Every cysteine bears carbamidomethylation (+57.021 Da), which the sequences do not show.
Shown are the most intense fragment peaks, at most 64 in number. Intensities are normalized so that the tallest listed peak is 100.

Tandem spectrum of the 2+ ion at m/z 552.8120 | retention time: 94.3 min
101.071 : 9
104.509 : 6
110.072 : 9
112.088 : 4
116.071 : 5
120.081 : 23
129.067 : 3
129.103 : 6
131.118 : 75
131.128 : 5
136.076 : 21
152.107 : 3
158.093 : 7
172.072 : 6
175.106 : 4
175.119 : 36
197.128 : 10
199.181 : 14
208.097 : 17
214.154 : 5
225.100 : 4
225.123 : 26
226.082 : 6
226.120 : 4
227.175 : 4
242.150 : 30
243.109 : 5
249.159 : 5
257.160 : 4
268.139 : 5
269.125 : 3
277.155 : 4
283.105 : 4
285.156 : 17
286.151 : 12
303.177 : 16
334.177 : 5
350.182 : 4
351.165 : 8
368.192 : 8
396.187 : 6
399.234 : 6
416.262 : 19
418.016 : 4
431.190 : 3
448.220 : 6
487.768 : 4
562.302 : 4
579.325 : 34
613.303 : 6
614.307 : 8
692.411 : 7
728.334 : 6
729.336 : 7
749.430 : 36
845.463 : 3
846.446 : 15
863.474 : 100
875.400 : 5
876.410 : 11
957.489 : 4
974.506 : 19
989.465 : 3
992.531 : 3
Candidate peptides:
1. LQNGLYIQR [near certain]
Modified residues: none
Chemical formula: C49H81N15O14
Monoisotopic mass: 1103.6087 Da
Error: +0.6 ppm
Share of listed intensity explained: 60%
Bonds covered: 7 of 8
Peaks accounted for: 101.071: imm Q | 112.088: imm R-NH3 | 136.076: imm Y | 158.093: y1-NH3 | 172.072: int NG | 175.119: y1 | 214.154: a2 | 225.123: b2-NH3 | 242.150: b2 | 243.109: int QN | 249.159: int LY-CO | 277.155: int LY | 285.156: int NGL | 286.151: y2-NH3 | 303.177: y2 | 334.177: int GLY | 396.187: b4-NH3 | 399.234: y3-NH3 | 416.262: y3 | 448.220: int NGLY | 562.302: y4-NH3 | 579.325: y4 | 692.411: y5 | 749.430: y6 | 846.446: y7-NH3 | 863.474: y7 | 974.506: y8-NH3

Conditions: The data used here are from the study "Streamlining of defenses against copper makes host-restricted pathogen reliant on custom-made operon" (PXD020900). The sample originates from Bordetella bronchiseptica. Sample conditions: material: cells; medium: Stainer-Scholte medium. Proteolysis: trypsin. Measurements were performed with Q Exactive as the instrument.